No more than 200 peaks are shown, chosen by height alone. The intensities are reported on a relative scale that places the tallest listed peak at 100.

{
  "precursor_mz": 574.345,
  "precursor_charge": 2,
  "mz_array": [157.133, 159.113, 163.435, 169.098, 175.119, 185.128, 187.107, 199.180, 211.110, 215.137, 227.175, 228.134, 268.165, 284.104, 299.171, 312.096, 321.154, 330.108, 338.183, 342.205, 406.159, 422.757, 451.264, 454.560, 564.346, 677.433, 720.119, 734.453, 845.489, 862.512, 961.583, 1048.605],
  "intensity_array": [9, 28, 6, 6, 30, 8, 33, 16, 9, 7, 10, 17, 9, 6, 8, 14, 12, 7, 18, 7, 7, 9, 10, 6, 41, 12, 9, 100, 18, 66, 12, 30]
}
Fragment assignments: 175.119 y1 | 338.183 y2 | 451.264 y3 | 564.346 y4 | 677.433 y5 | 734.453 y6 | 862.512 y7 | 961.583 y8 | 1048.605 y9 | 187.107 b2 | 321.154 y2-NH3 | 845.489 y7-NH3 | 169.098 b2-H2O | 268.165 b3-H2O | 159.113 a2 | 199.180 internal-II-CO | 227.175 internal-II | 228.134 internal-VQ | 299.171 internal-QGI
Rank 1: VSVQGIIIYR (firm)
Mods: none | Theoretical neutral mass: 1146.6761 Da | Share of listed intensity explained: 82% | Neutral mass: 1146.675 Da | Specificity: one end was not made by the enzyme | Residues whose order the peaks leave open: none

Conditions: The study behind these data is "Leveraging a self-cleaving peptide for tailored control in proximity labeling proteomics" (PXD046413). Sample: Homo sapiens. The sample: material: cells; extract: streptavidin pull-down of biotinylated proteins. Digestion enzyme: trypsin. For these measurements the instrument was Q Exactive HF. Charge deconvolution was applied to those fragments whose charge was readable.